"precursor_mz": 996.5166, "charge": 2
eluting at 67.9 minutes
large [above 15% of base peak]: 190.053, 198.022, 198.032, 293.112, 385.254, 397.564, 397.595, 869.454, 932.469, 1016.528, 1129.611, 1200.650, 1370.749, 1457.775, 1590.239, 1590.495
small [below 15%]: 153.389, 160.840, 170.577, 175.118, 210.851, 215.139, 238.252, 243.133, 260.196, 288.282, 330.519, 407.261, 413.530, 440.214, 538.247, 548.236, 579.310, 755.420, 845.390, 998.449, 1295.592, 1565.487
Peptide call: EIYESGLALFNQNQPLR
Confidence in the match: 0.90
Modifications: none | Elemental formula: C89H138N24O28 | Calculated mass: 1991.0112 Da | Precursor error: +3.7 ppm | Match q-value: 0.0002 | From protein: Putative brefeldin A-inhibited guanine nucleotide-exchange protein (A0A3Q0KMF2) | Taxon: Schistosoma mansoni
Explained peaks: y1 (175.118), a2 (215.139), b2 (243.133), internal YE (293.112), y3 (385.254), y6 (755.420), b8-H2O (845.390), y7 (869.454), y8 (1016.528), y9 (1129.611), y10 (1200.650), y12 (1370.749), y13 (1457.775)

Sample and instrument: Species: Schistosoma mansoni. Experimental condition: material: esophageal fragment of adult worm; time: adult, 45 days after mouse infection. Proteolysis was carried out with trypsin. Note that the instrument was Q Exactive HF.